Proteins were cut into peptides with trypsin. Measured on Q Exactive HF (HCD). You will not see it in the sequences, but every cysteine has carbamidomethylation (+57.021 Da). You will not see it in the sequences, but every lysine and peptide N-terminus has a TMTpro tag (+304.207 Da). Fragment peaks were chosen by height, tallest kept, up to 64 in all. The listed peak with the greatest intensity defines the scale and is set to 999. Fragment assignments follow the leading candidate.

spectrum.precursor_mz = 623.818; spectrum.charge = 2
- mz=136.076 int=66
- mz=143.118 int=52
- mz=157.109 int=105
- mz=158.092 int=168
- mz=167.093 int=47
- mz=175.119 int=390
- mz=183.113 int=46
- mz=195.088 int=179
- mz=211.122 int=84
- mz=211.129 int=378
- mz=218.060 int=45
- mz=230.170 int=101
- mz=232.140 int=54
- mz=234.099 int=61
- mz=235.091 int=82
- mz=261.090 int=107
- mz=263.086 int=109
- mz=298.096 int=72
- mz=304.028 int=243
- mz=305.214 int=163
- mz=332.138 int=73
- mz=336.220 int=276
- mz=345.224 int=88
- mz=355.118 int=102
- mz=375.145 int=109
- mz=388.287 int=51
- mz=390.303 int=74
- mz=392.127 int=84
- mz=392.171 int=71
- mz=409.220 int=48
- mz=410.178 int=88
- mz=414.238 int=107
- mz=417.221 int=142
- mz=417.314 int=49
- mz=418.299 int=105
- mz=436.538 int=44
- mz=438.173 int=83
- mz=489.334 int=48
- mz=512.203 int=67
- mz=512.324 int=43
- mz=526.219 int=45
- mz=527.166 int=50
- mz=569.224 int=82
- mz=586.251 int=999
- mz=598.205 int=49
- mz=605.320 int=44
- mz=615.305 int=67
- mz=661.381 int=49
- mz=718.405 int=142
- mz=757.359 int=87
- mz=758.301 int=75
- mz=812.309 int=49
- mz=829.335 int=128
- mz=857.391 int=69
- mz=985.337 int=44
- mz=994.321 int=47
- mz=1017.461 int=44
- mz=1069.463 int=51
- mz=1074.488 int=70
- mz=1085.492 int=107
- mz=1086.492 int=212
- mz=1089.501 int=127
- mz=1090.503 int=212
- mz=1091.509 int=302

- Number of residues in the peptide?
  9 residues.

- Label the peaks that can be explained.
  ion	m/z
y1-H2O	157.11
y1-NH3	158.09
y1	175.12
y2	232.14
whole tag	305.21
internal-GHC	355.12
y3-NH3	375.15
a1	390.30
y3	392.17
b1	418.30
b2	489.33
y4-NH3	512.20
y5-NH3	569.22
y5	586.25
p-NH3^2	615.31
b4	661.38
b5	718.41
y7	758.30
y8-NH3	812.31
y8	829.34

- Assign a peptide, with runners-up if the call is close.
  IAGDGHCGR, 99%

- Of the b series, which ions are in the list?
  b1, b2, b4 and b5.

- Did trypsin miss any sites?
  Count: 0.

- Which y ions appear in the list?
  y1, y2, y3, y5, y7 and y8.